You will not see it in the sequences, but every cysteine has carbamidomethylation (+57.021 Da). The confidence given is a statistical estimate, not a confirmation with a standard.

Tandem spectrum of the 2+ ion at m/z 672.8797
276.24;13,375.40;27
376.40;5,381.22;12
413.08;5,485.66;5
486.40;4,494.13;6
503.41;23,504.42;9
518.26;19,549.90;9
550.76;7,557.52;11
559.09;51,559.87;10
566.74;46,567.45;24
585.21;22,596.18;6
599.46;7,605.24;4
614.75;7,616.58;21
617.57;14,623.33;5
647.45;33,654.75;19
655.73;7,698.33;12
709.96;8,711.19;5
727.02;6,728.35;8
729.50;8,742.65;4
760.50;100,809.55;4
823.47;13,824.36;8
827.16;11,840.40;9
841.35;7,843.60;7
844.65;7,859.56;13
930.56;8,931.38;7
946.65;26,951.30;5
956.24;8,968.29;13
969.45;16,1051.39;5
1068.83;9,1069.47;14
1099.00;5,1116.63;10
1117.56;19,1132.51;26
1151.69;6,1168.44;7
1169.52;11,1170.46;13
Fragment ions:
* 276.24 = y2
* 518.26 = y4
* 647.45 = y5
* 760.50 = y6
* 859.56 = y7
* 946.65 = y8
* 1132.51 = y9
* 566.74 = y9++
* 623.33 = y10++
* 486.40 = b4
* 585.21 = b5
* 698.33 = b6
* 1069.47 = b9
* 1170.46 = b10
* 381.22 = b3-H2O
* 809.55 = b7-H2O
* 1051.39 = b9-H2O
Interpretation: VLWSVIEEITR [confident, 99%]
Modifications: none; Formula: C62H101N15O18; Bonds covered: 9 of 10; Residues the ladder does not order: E8-I9

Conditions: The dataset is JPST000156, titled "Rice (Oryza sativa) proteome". The sample was prepared from Oryza sativa. Experimental condition: material: undifferentiated cultured cells; extract: tryptic digest. The enzyme used for digestion was trypsin. MS/MS acquired on LTQ Orbitrap. Expect fragment mass errors of up to 0.5 m/z.